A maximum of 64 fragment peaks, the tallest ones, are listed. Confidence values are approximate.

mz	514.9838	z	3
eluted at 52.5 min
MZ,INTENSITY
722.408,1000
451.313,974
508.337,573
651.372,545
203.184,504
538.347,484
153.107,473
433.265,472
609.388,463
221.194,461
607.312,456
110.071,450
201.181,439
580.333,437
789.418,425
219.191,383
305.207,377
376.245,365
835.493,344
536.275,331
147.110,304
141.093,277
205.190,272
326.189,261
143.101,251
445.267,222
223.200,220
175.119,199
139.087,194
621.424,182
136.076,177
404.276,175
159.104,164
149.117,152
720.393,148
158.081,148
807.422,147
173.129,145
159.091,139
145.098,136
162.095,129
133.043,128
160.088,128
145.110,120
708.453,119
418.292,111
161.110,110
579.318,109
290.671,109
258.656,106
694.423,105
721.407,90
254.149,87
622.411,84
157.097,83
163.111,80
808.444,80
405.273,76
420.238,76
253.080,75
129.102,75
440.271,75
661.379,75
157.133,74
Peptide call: [+304.2054]-QFAALVASK[+304.2054]
Confidence: 0.99
Close rivals: nothing close
Chemical formula: C57[13C]14H119N17[15N]2O18 | Monoisotopic mass: 1541.9391 Da | Cleavages seen: 8 of 8 | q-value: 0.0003 | Taxon: Sus scrofa | Precursor neutral mass: 1541.930 Da | Residues whose order the peaks leave open: none
Annotation: 405.273 [a1+], 433.265 [b1+], 451.313 [y1+], 538.347 [y2+], 580.333 [b2+], 609.388 [y3+], 651.372 [b3+], 708.453 [y4+], 722.408 [b4+], 835.493 [b5+]

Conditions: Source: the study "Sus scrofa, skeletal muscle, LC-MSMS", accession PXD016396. The biological source of the sample is Sus scrofa domesticus. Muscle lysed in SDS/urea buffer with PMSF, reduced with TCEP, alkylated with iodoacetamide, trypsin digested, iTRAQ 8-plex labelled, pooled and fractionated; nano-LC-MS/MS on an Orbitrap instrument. The digesting enzyme was trypsin. These are HCD spectra acquired on Orbitrap Fusion.